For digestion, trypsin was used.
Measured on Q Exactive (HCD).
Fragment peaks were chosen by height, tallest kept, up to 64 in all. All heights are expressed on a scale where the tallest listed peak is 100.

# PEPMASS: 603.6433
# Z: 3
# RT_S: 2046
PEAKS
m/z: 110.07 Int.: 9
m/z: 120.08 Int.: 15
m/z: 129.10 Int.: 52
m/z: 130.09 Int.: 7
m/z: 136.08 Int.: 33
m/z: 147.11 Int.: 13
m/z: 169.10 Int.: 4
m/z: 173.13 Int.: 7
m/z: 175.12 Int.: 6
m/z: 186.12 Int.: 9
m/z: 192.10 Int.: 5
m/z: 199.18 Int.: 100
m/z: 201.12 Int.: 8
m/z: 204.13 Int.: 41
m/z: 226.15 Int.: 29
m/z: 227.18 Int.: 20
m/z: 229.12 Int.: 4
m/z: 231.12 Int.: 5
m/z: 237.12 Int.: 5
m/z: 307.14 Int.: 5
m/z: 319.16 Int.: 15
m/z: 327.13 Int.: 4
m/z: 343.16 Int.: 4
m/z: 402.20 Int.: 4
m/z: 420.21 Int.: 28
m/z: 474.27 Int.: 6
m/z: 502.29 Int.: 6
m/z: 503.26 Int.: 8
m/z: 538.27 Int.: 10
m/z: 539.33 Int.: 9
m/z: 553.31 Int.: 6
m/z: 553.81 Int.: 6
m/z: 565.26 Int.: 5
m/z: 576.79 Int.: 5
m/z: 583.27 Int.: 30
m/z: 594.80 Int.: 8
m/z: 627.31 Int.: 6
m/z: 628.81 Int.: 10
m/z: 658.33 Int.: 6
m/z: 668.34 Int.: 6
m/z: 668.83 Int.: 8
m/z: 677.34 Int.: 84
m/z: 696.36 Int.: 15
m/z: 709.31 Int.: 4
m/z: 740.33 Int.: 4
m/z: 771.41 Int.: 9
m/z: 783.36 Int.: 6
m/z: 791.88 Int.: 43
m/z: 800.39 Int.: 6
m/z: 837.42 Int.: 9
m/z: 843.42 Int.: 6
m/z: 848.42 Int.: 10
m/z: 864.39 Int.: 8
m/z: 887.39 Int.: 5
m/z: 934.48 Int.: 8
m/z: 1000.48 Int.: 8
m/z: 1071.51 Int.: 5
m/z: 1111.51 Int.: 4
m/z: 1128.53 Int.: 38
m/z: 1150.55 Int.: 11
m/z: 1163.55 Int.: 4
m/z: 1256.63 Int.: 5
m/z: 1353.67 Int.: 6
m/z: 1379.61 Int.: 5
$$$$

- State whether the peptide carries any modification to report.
  Yes, it bears deamidation on N15.

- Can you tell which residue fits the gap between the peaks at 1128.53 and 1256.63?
  Here the gap is 128.10, a match for lysine (K) with its residue mass of 128.09.

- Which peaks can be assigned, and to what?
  {"147.11": "y1 +K", "204.13": "y2 +G", "319.16": "y3 +N(deam)", "420.21": "y4 +T", "583.27": "y5 +Y", "696.36": "y6 +L", "843.42": "y7 +F", "1071.51": "y9 +NN", "1128.53": "y10 +G", "1256.63": "y11 +K", "628.81": "y11 2+", "1353.67": "y12 +P", "677.34": "y12 2+", "791.88": "y15 2+ +GGD", "848.42": "y16 2+ +I", "227.18": "b2 +II", "129.10": "y1-H2O", "130.09": "y1-NH3", "186.12": "y2-H2O", "402.20": "y4-H2O", "565.26": "y5-H2O", "1111.51": "y10-NH3", "668.34": "y12-H2O 2+", "668.83": "y12-NH3 2+", "783.36": "y15-NH3 2+", "199.18": "a2", "226.15": "internal PK", "327.13": "internal GGDP", "343.16": "internal IGGD", "538.27": "internal NFLY", "658.33": "internal PKGNNF", "120.08": "imm. F", "136.08": "imm. Y"}

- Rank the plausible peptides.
  IIGGDPKGNNFLYTN(deam)GK
Est. probability: 99%

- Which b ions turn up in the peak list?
  b2.

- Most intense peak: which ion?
  m/z 199.18 corresponds to a2, i.e. the first 2 residues (II), charge 1+, minus CO.

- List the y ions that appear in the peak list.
  y1, y2, y3, y4, y5, y6, y7, y9, y10, y11, y12, y15 and y16.